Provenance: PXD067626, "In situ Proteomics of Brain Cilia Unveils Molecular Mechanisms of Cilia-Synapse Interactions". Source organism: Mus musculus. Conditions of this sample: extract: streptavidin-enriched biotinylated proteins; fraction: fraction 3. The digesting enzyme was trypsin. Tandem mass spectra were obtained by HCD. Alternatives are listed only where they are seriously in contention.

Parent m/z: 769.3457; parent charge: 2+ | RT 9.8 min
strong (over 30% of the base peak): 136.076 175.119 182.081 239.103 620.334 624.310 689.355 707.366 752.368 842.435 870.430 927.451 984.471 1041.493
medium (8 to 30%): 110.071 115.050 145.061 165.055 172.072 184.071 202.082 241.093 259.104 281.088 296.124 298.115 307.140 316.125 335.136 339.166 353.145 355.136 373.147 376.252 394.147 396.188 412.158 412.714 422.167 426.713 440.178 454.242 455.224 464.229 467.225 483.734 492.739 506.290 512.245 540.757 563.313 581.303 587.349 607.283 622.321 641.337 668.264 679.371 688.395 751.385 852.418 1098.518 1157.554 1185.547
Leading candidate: [TMTpro]-GGSGGSYGGGGSGGGY, 99%
PTMs: a TMTpro tag on the N-terminus
Chemical formula: C57[13C]7H93N17[15N]2O25
Theoretical neutral mass: 1536.6766 Da
Precursor error: +0.2 ppm
Matched intensity: 62%
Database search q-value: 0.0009
Organism: Homo sapiens
Order taken from the database: G1-S3
Ions assigned: 182.081 y1 +Y | 239.103 y2 +G | 296.124 y3 +G | 353.145 y4 +G | 440.178 y5 +S | 668.264 y9 | 506.290 b3 +[TMTpro]-GGS | 563.313 b4 +G | 620.334 b5 +G | 707.366 b6 +S | 870.430 b7 +Y | 927.451 b8 +G | 984.471 b9 +G | 1041.493 b10 +G | 1098.518 b11 +G | 1185.547 b12 +S | 335.136 y4-H2O | 422.167 y5-H2O | 689.355 b6-H2O | 852.418 b7-H2O | 679.371 a6 | 842.435 a7 | 1157.554 a12 | 115.050 GG internal | 145.061 GS internal | 172.072 GGG internal | 184.071 GSG-H2O internal | 202.082 GSG internal | 259.104 GSGG internal | 136.076 imm Y